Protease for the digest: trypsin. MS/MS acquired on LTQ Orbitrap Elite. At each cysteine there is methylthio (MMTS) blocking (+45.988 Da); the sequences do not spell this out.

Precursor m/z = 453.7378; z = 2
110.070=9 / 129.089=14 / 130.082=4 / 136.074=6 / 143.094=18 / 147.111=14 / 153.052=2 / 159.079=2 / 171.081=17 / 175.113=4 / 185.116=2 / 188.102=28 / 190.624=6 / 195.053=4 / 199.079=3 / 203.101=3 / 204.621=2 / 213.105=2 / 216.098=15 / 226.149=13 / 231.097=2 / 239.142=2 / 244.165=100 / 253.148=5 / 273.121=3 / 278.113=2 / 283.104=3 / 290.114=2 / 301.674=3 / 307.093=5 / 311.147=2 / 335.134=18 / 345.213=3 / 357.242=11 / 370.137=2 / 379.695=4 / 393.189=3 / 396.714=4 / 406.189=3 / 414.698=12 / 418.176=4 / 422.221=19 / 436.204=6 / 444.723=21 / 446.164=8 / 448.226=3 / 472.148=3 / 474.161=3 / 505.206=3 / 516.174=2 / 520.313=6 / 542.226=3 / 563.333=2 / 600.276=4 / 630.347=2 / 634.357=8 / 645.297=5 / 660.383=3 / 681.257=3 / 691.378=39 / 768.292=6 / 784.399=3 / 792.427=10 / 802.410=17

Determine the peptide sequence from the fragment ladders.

The 2+ precursor ion, m/z 453.7378, has neutral mass 905.461 Da.

y-ion series, C-terminus onward, starting at 19.018 (water plus a proton):
y1 147.111: +128.093 = K
y2 244.165: +97.054 = P
y4 520.313: +276.148 = a gap that could be L/I + Y
y5 634.357: +114.044 = N
y6 691.378: +57.021 = G
y7 792.427: +101.049 = T
Delta (MH+ - last y): 114.04 = N

For the b series, read from the N-terminus and start from a proton (1.007):
b2 216.098: +215.091 = a gap that could be N + T, or Q + S
b3 273.121: +57.023 = G

Together the steps give NTGN[276.148 Da]PK, with each open stretch written as its mass.

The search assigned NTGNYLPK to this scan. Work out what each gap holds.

YL accounts for the 276.148 gap (calc. 276.147).
Total: 905.461 Da calculated, 905.461 Da from the precursor.

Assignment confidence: 0.99
Annotation:
  136.074 imm. Y
  147.111 y1
  188.102 a2
  216.098 b2
  244.165 y2
  273.121 b3
  278.113 internal NY
  335.134 internal GNY
  370.137 b4-NH3
  396.714 y7 2+
  520.313 y4
  634.357 y5
  645.297 b6-H2O
  691.378 y6
  792.427 y7